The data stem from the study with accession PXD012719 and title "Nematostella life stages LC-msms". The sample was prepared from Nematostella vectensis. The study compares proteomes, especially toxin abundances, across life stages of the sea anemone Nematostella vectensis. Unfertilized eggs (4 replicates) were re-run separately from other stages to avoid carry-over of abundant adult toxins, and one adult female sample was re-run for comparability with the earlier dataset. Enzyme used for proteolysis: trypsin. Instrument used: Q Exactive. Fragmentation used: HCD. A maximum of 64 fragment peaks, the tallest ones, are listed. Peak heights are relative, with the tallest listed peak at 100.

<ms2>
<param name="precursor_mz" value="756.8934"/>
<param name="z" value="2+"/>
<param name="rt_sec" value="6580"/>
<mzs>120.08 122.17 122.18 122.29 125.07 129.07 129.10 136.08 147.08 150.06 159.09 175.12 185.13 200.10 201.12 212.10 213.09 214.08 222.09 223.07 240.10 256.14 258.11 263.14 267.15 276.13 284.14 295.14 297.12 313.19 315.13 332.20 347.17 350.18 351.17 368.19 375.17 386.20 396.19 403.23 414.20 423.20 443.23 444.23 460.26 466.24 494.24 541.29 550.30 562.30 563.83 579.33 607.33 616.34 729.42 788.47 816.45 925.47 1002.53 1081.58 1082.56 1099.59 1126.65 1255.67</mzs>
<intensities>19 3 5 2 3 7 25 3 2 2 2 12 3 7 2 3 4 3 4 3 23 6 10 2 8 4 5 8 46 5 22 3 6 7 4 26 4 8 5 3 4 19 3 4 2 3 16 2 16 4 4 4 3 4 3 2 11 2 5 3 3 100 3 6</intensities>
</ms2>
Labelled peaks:
1099.59,y9
297.12,b3-H2O
240.10,b2-H2O
315.13,b3
550.30,y9(2+)
175.12,y1
816.45,y7
258.11,b2
386.20,y3-NH3
256.14,PW-CO internal
1255.67,y11
284.14,PW internal
396.19,b4-H2O
1002.53,y8
616.34,y5
414.20,b4
729.42,y6
403.23,y3
1081.58,y9-H2O
1082.56,y9-NH3
201.12,SL internal
541.29,y9-H2O(2+)
159.09,imm(W)
Proposed peptide: EQGVPWSLNVLDR (99%)
Mods: none
Monoisotopic mass: 1511.7732 Da
Matched intensity: 55%
Backbone bonds with an ion: 9 of 12
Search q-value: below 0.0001
Precursor neutral mass: 1511.772 Da
Residues the ladder does not order: E1-Q2, N9-V10, L11-D12